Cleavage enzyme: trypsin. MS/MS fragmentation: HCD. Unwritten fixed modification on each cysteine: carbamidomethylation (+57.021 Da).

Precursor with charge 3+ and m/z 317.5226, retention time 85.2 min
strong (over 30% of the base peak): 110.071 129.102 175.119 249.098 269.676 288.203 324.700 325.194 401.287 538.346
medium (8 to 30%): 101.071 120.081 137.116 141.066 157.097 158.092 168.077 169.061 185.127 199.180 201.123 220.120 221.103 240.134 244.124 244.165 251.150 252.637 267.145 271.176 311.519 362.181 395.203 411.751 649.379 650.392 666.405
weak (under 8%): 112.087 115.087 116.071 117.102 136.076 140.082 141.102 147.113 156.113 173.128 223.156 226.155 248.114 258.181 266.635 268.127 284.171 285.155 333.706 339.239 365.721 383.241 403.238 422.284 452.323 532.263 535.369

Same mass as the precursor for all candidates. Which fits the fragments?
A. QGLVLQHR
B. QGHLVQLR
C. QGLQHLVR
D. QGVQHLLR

Choose D, QGVQHLLR. Matched b and y ions per candidate: 3 for A, 4 for B, 3 for C and 10 for D.

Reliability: very strong, 99%
Peak annotations:
y1 +R: 175.119
y2 +L: 288.203
y3 +L: 401.287
y4 +H: 538.346
y4²⁺: 269.676
y5 +Q: 666.405
y5²⁺: 333.706
y6²⁺ +V: 383.241
y7²⁺ +G: 411.751
b3 +QGV: 285.155
y2-NH3: 271.176
y5-NH3: 649.379
y5-NH3²⁺: 325.194
y7-NH3²⁺: 403.238
b2-H2O: 168.077
b2-NH3: 169.061
b3-H2O: 267.145
b3-NH3: 268.127
b4-H2O: 395.203
b5-H2O: 532.263
b5-H2O²⁺: 266.635
a1: 101.071
a2: 158.092
prec-H2O³⁺: 311.519
int(GV-CO): 129.102
int(GV): 157.097
int(HL-CO): 223.156
int(HL): 251.150
immonium H: 110.071
immonium R-NH3: 112.087